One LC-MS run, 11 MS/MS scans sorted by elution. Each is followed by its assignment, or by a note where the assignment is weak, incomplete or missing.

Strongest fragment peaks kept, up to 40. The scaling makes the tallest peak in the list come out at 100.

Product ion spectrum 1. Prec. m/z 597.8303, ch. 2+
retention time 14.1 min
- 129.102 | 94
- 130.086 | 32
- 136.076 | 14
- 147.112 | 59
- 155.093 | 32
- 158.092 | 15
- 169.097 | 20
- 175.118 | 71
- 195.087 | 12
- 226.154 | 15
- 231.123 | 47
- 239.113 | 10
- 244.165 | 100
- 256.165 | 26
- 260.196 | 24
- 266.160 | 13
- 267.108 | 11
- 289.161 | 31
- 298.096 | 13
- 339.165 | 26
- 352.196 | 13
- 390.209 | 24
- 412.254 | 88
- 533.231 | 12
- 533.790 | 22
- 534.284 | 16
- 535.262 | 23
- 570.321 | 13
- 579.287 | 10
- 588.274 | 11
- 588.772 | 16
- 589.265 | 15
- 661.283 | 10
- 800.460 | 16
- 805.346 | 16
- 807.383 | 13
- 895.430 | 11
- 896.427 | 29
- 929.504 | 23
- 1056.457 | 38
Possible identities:
  KHEANNLQLK	99%
Intensity explained: 26%
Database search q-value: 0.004
Source protein: Stress-induced-phosphoprotein 1 (Stip1, Q60864)
Protein's organism: Mus musculus
Specificity: one end was not made by the enzyme
Labelled peaks:
147.112	y1
260.196	y2
800.460	y7
929.504	y8
533.790	y9(2+)
266.160	b2
129.102	y1-H2O
130.086	y1-NH3

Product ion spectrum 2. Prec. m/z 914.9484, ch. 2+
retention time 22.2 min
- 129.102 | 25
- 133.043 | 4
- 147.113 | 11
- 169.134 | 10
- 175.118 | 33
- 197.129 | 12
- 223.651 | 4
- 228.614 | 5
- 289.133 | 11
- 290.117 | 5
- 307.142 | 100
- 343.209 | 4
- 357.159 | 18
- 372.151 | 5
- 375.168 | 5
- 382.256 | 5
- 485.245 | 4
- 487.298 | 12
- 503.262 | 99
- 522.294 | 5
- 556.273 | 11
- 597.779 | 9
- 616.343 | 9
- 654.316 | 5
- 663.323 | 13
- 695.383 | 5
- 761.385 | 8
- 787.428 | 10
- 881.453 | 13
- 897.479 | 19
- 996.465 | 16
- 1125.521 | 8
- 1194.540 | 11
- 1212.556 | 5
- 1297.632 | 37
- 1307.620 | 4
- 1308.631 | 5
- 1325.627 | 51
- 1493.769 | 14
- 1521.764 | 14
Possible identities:
  KPRPSEADDESLPVC[+57.0215]K picked at isotope +1	99%
Intensity explained: 82%
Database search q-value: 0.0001
Source protein: Ribonuclease P protein subunit p30 (Rpp30, O88796)
Protein's organism: Mus musculus
Labelled peaks:
147.113	y1
307.142	y2
503.262	y4
616.343	y5
382.256	b3
695.383	b6
881.453	b8
996.465	b9
1125.521	b10
1212.556	b11
1325.627	b12
663.323	b12(2+)
1521.764	b14
761.385	b14(2+)
129.102	y1-H2O
289.133	y2-H2O
290.117	y2-NH3
1194.540	b11-H2O
597.779	b11-H2O(2+)
1307.620	b12-H2O
1308.631	b12-NH3
654.316	b12-H2O(2+)
1297.632	a12
1493.769	a14
169.134	internal PV-CO
197.129	internal PV
357.159	internal PVC[+57.0215]
133.043	Imm-C(cam)

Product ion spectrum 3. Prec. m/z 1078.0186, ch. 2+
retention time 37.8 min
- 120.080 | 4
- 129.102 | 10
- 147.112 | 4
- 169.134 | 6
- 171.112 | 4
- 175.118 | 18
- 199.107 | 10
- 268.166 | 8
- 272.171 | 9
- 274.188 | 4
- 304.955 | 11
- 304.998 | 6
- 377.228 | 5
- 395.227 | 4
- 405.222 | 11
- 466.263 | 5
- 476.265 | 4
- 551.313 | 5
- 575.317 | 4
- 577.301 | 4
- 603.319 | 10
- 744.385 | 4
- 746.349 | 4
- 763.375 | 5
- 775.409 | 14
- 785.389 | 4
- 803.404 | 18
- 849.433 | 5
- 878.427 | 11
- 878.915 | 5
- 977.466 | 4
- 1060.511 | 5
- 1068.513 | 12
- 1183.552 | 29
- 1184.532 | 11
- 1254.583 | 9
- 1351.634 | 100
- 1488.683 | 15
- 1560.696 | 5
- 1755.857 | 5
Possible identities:
  EAPTPVAHPAPGGPEEQWQR picked at isotope +1	90%
Intensity explained: 73%
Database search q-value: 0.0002
Source protein: Zinc finger protein 512B (Zfp512b, B7ZCR6)
Protein's organism: Mus musculus
Labelled peaks:
175.118	y1
746.349	y5
1183.552	y10
1254.583	y11
1351.634	y12
1488.683	y13
1755.857	y16
878.427	y16(2+)
977.466	y18(2+)
803.404	b8
577.301	b6-H2O
785.389	b8-H2O
775.409	a8
1068.513	precursor-H2O(2+)
171.112	internal VA
199.107	internal PT
268.166	internal PVA
395.227	internal PTPV
405.222	internal PVAH
466.263	internal PTPVA
603.319	internal PTPVAH

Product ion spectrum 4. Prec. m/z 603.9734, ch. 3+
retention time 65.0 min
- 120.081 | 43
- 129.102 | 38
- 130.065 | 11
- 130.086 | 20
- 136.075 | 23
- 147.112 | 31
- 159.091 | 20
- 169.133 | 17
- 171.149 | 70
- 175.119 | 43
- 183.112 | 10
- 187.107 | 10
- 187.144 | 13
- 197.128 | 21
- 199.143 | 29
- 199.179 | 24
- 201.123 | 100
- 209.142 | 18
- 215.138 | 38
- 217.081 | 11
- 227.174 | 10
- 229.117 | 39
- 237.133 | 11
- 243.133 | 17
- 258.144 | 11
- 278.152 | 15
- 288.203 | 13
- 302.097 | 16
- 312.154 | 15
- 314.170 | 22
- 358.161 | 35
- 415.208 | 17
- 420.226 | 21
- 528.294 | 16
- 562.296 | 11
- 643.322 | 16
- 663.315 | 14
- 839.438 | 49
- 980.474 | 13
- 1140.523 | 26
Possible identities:
  VVDIEIN[+0.9840]GEPVDLHMK picked at isotope +1	90%
Intensity explained: 46%
Source protein: Phosphatidate phosphatase LPIN3 (Lpin3, Q99PI4)
Protein's organism: Mus musculus
Labelled peaks:
147.112	y1
278.152	y2
415.208	y3
528.294	y4
643.322	y5
839.438	y7
420.226	y7(2+)
1140.523	y10
199.143	b2
314.170	b3
129.102	y1-H2O
130.086	y1-NH3
171.149	a2
302.097	internal N[+0.9840]GE
312.154	internal PVD
358.161	internal DIE
562.296	internal PVDLH

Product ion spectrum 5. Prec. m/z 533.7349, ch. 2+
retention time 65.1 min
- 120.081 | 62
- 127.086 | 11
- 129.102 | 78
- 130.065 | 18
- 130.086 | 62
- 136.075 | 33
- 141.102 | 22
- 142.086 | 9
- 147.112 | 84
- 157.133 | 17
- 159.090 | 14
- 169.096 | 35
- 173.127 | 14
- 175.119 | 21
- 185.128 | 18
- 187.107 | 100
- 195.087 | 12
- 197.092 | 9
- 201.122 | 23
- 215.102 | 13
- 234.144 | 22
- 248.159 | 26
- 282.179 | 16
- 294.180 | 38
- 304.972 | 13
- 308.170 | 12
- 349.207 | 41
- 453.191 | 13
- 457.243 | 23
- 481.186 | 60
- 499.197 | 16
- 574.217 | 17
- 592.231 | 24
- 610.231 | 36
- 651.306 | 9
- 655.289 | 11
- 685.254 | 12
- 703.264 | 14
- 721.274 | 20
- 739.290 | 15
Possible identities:
  DVIEEYFK and an aluminium ion in place of three protons (+23.958 Da), position not fixed by the fragments	90%
Source protein: Small ribosomal subunit protein eS12 (Rps12, P63323)
Protein's organism: Mus musculus
Labelled peaks:
147.112	y1
294.180	y2
457.243	y3
739.290	y5
215.102	b2
481.186	b4
610.231	b5
129.102	y1-H2O
130.086	y1-NH3
721.274	y5-H2O
197.092	b2-H2O
187.107	a2
453.191	a4
120.081	Imm-F
136.075	Imm-Y

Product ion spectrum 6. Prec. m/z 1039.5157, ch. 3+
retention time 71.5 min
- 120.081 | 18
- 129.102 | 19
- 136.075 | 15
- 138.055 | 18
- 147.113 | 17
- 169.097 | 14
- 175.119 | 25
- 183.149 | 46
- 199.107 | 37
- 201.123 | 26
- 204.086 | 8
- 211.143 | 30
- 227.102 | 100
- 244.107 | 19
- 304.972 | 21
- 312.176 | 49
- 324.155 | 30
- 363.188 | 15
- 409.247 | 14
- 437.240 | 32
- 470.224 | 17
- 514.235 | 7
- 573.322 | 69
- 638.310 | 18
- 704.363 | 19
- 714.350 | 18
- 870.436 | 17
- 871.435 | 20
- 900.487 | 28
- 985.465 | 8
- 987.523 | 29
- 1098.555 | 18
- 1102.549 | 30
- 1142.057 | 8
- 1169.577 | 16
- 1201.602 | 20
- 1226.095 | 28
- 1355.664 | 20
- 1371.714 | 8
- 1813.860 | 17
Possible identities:
  EVPEPLPAPDEKPETDGLVDSPVMPLSEK picked at isotope +1	90%
Intensity explained: 44%
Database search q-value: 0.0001
Labelled peaks:
147.113	y1
363.188	y3
573.322	y5
704.363	y6
900.487	y8
987.523	y9
1102.549	y10
1201.602	y11
1371.714	y13
1813.860	y17
1142.057	y21(2+)
1226.095	y23(2+)
129.102	y1-H2O
201.123	a2
324.155	internal PEP
437.240	internal PEPL
470.224	internal PDEK
638.310	internal PAPDEK

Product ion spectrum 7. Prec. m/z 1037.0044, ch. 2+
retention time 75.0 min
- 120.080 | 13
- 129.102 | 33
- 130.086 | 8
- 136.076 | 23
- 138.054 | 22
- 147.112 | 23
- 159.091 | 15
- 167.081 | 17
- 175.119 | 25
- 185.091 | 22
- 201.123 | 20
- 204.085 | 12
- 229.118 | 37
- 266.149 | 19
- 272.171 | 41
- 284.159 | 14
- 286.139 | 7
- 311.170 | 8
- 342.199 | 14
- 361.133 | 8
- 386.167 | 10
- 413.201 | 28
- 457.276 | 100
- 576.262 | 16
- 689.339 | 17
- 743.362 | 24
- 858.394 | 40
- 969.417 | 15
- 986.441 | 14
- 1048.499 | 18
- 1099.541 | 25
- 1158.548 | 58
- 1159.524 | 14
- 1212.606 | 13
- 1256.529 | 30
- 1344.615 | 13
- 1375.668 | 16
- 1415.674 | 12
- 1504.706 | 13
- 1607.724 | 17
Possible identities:
  GDIPSVEYLLQN[+0.9840]GNDPNVK	98%
Intensity explained: 50%
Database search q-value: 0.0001
Source protein: BRCA1-associated RING domain protein 1 (Bard1, O70445)
Protein's organism: Mus musculus
Labelled peaks:
147.112	y1
457.276	y4
743.362	y7
858.394	y8
986.441	y9
1099.541	y10
1212.606	y11
1375.668	y12
1504.706	y13
286.139	b3
129.102	y1-H2O
130.086	y1-NH3
969.417	y9-NH3
266.149	internal PSV-H2O
284.159	internal PSV
311.170	internal PNV
413.201	internal DIPS
576.262	internal PSVEY
136.076	Imm-Y

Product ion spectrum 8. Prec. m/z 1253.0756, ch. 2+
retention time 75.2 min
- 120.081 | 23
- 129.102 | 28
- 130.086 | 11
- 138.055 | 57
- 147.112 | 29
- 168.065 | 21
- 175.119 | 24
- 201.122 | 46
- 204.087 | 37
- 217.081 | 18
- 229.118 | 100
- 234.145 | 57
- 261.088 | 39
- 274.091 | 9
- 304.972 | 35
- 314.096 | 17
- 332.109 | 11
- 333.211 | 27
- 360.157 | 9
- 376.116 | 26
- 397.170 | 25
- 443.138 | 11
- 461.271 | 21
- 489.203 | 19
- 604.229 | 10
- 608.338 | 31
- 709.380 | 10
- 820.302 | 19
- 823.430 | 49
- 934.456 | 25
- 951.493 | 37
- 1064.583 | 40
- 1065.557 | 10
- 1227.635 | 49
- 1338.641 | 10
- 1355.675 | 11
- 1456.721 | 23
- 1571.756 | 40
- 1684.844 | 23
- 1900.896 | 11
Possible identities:
  VEMEDSELDTQYLQNTFQVSK picked at isotope +1	99%
Intensity explained: 78%
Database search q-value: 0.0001
Source protein: Breast cancer type 1 susceptibility protein homolog (Brca1, P48754)
Protein's organism: Mus musculus
Labelled peaks:
147.112	y1
234.145	y2
333.211	y3
461.271	y4
608.338	y5
709.380	y6
823.430	y7
951.493	y8
1064.583	y9
1227.635	y10
1355.675	y11
1456.721	y12
1571.756	y13
1684.844	y14
1900.896	y16
229.118	b2
360.157	b3
489.203	b4
604.229	b5
820.302	b7
129.102	y1-H2O
130.086	y1-NH3
934.456	y8-NH3
201.122	a2
217.081	internal SE
261.088	internal EM
314.096	internal EDS-H2O
332.109	internal EDS
376.116	internal MED
120.081	Imm-F

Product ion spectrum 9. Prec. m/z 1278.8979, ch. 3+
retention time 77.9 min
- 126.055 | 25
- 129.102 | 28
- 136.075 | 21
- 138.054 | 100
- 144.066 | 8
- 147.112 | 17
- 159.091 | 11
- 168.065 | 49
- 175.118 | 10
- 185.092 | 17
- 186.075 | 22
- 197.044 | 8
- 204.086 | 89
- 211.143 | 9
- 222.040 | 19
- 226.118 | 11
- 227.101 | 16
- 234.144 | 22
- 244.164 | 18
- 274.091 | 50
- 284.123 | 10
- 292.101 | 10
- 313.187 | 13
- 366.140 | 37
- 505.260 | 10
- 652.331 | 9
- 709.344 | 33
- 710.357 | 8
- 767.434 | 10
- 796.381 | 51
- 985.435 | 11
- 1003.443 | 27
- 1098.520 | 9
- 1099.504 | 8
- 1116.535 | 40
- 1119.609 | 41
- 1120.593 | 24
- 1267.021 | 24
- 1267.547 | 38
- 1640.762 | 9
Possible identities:
  LPQSGSQSSMIPSPPEDDEEEDNDEPLLSGFGDVSK picked at isotope +2	90%
Intensity explained: 35%
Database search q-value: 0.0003
Source protein: Rab GTPase-activating protein 1 (Rabgap1, A2AWA9)
Protein's organism: Mus musculus
Labelled peaks:
147.112	y1
234.144	y2
505.260	y5
652.331	y6
709.344	y7
796.381	y8
1119.609	y11
1267.021	y23(2+)
211.143	b2
1003.443	b10
1116.535	b11
129.102	y1-H2O
985.435	b10-H2O
1098.520	b11-H2O
1099.504	b11-NH3

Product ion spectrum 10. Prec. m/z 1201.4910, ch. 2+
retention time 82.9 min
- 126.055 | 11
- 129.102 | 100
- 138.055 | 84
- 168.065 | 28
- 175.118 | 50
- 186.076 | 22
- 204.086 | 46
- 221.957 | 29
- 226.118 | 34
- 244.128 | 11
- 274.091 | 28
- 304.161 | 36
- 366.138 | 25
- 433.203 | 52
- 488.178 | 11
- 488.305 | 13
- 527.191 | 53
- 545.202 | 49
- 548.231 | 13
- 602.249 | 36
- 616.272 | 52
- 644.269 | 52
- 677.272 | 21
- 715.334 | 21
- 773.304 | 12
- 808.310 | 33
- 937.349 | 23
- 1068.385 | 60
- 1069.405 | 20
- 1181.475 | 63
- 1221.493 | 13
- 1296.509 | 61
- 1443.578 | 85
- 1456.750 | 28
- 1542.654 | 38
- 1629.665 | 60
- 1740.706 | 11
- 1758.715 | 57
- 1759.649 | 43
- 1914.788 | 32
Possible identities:
  C[+39.9949]TDKGVESVFDIMEMEDEER	70%
Labelled peaks:
175.118	y1
304.161	y2
433.203	y3
548.231	y4
677.272	y5
808.310	y6
937.349	y7
1068.385	y8
1181.475	y9
1296.509	y10
1443.578	y11
1542.654	y12
1629.665	y13
1758.715	y14
1914.788	y16
488.178	b4
545.202	b5
644.269	b6
773.304	b7
1221.493	b11
1740.706	y14-H2O
527.191	b5-H2O
602.249	b11-H2O(2+)
616.272	a6
244.128	internal DK

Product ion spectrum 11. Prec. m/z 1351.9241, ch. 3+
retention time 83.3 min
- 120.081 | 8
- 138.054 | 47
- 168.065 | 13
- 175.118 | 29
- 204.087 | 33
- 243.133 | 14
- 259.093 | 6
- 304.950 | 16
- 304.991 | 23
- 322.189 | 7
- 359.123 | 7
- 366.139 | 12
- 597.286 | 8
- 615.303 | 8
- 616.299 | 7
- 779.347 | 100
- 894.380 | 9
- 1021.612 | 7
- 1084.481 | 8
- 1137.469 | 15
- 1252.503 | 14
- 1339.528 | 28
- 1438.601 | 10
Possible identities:
  EKDLEPWDAGELTASEELELENDVSN[+0.9840]GWDPNDMFR picked at isotope +2	90%
Intensity explained: 62%
Source protein: Ataxin-2 (Atxn2, O70305)
Protein's organism: Mus musculus
Labelled peaks:
175.118	y1
322.189	y2
779.347	y6
894.380	y7
1137.469	y9
1252.503	y10
1339.528	y11
1438.601	y12
615.303	b5
1084.481	b9
597.286	b5-H2O
243.133	internal LE
259.093	internal EE
120.081	Imm-F

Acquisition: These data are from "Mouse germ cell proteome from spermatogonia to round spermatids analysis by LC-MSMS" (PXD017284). The sample derives from Mus musculus. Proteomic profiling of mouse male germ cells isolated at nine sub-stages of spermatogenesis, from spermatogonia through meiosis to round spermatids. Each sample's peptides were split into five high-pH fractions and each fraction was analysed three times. The sample: material: male germ cells; fraction: fraction 1. Proteins were digested with trypsin. Precursors were fragmented using HCD; instrument: Q Exactive HF.